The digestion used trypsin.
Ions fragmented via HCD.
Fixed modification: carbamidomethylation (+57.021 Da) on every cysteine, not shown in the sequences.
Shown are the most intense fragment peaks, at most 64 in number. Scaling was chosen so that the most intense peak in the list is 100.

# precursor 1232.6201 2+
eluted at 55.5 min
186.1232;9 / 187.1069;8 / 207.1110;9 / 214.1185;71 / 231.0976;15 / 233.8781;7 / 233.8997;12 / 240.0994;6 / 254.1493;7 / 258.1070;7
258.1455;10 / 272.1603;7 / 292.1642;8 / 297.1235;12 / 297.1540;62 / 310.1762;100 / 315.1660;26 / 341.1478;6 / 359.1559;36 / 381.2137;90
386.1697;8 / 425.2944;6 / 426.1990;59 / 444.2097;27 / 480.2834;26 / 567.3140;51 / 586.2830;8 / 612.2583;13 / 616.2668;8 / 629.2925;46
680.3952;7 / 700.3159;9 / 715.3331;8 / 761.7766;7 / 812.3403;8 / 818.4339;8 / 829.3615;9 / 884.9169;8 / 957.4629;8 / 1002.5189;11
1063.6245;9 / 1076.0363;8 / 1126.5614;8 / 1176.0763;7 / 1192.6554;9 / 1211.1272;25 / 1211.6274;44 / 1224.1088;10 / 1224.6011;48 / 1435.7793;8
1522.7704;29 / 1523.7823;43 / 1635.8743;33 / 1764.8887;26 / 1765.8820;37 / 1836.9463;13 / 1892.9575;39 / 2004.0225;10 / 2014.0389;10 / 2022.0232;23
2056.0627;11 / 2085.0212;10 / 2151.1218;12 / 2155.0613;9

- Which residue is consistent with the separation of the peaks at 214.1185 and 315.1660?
  The interval measures 101.0475 and matches threonine (T), residue mass 101.0477.

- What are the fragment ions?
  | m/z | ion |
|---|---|
| 310.18 | y2 +YK |
| 381.21 | y3 +A |
| 480.28 | y4 +V |
| 567.31 | y5 +S |
| 680.40 | y6 +L |
| 1063.62 | y9 +RNL |
| 1192.66 | y10 +E |
| 1435.78 | y12 +NE |
| 1522.77 | y13 +S |
| 1635.87 | y14 +L |
| 818.43 | y14++ |
| 1764.89 | y15 +E |
| 1892.96 | y17 +GA |
| 214.12 | b2 +(carb)-AV |
| 315.17 | b3 +T |
| 444.21 | b4 +E |
| 629.29 | b6 +QG |
| 700.32 | b7 +A |
| 829.36 | b8 +E |
| 2155.06 | b20 |
| 292.16 | y2-H2O |
| 2004.02 | y18-NH3 |
| 1002.52 | y18-NH3++ |
| 297.15 | b3-H2O |
| 426.20 | b4-H2O |
| 612.26 | b6-NH3 |
| 812.34 | b8-NH3 |
| 186.12 | a2 |
| 1224.11 | p-NH3++ |
| 187.11 | internal SV |
| 231.10 | internal TE |
| 240.10 | internal EQ-H2O |
| 258.11 | internal EQ |
| 258.15 | internal SVA |
| 341.15 | internal TEQ-H2O |
| 359.16 | internal TEQ |
| 386.17 | internal EQGA |
| 1523.78 | y13 13C |
| 1765.88 | y15 13C |

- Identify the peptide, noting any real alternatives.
  (carb)-AVTEQGAELSNEERNLLSVAYK, probability 99%